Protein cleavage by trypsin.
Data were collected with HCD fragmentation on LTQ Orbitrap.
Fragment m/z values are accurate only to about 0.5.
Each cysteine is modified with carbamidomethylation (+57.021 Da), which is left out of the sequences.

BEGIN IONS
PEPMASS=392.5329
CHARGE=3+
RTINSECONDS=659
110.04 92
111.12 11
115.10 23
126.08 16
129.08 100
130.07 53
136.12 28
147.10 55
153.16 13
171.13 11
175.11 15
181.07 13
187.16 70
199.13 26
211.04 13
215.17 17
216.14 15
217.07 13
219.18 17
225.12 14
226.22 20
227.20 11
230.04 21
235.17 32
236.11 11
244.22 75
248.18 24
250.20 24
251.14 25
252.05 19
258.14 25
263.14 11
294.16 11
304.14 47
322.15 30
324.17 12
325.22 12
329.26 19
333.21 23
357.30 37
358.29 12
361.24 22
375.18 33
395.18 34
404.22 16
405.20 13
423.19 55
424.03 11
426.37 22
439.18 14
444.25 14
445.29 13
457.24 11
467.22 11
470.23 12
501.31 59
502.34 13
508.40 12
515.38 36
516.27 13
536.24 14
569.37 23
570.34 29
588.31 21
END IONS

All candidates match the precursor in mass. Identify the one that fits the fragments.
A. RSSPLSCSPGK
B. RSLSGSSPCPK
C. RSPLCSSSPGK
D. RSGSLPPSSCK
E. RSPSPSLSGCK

RSLSGSSPCPK (B).

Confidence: 99%
Fragment ions:
mz,ion
147.10,y(1)+
404.22,y(3)+
357.30,b(3)+
444.25,b(4)+
515.38,b(10)++
129.08,a(1)+ or y(1)-H2O+
226.22,b(2)-H2O+ or y(2)-H2O+
244.22,y(2)+ or b(2)+
251.14,b(5)++ or y(4)++
501.31,y(4)+ or b(5)+
588.31,y(5)+ or b(6)+
358.29,b(3)+ isotope